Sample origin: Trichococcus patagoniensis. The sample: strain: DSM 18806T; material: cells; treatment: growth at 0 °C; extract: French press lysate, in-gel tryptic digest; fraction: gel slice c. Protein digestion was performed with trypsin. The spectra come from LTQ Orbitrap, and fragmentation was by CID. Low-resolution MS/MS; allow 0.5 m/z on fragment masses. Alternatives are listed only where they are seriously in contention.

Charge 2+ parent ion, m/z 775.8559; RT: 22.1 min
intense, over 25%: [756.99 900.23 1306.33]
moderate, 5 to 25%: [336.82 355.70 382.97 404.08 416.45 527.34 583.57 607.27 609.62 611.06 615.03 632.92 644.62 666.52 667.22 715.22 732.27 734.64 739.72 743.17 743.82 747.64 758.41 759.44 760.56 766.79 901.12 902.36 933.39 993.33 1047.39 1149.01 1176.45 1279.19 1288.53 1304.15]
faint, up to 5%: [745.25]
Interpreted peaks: y6 = 732.27, y8 = 900.23, y9 = 1047.39, y10 = 1176.45, b12 = 1306.33, y6-NH3 = 715.22, b12-H2O = 1288.53, precursor-H2O++ = 766.79, y8 M+1 = 901.12
Candidates, best first:
1. SSISEFPADRSEPE (90%)
Modified residues: none | Calculated mass: 1549.6896 Da | Mass error: +4.9 ppm | Bonds covered: 5 of 13 | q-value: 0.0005 | From protein: Flotillin-like protein FloA (floA, A0A2T5IAC3) | Position in protein: 315-328 | Organism: Trichococcus patagoniensis | Order taken from the database: S1-S4, P7-A8, D9-E12, P13-E14